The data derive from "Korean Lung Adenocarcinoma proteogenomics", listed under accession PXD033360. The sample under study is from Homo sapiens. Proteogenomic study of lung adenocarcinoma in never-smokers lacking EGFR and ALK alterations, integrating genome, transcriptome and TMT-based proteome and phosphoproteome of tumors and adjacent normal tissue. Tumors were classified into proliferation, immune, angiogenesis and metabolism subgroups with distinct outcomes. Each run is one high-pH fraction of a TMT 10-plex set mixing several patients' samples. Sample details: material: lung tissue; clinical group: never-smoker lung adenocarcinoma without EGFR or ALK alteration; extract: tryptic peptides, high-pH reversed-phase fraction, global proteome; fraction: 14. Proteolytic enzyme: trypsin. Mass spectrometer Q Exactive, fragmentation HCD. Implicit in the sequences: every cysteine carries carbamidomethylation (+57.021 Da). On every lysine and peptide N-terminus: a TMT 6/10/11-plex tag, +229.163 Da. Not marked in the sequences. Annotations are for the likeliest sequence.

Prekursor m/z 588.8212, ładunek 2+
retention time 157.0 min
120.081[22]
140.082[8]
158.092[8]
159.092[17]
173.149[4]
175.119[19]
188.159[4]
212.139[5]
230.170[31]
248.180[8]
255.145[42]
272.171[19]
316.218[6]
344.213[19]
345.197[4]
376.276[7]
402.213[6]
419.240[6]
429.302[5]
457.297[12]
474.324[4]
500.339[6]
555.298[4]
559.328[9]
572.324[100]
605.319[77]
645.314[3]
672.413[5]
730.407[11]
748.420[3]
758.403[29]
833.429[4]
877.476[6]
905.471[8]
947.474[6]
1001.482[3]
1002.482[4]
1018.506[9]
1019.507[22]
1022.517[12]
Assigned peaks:
y(1) +R: 175.119
y(2) +P: 272.171
y(3) +F: 419.240
y(4) +W: 605.319
y(6) +LD: 833.429
b(1) +N: 344.213
b(2) +L: 457.297
b(3) +D: 572.324
b(4) +W: 758.403
b(5) +F: 905.471
y(1)-17: 158.092
y(2)-17: 255.145
y(3)-17: 402.213
b(3)-17: 555.298
a(1): 316.218
a(2): 429.302
a(4): 730.407
a(5): 877.476
imm F: 120.081
imm W: 159.092
whole tag: 230.170
Top hit: NLDWFPR, 99%
Chemical formula: C53[13C]4H82N13[15N]O13
Theoretical neutral mass: 1175.6290 Da
Mass error: -1.0 ppm
Share of listed intensity explained: 78%
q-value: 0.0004
Stretches of unproven order: none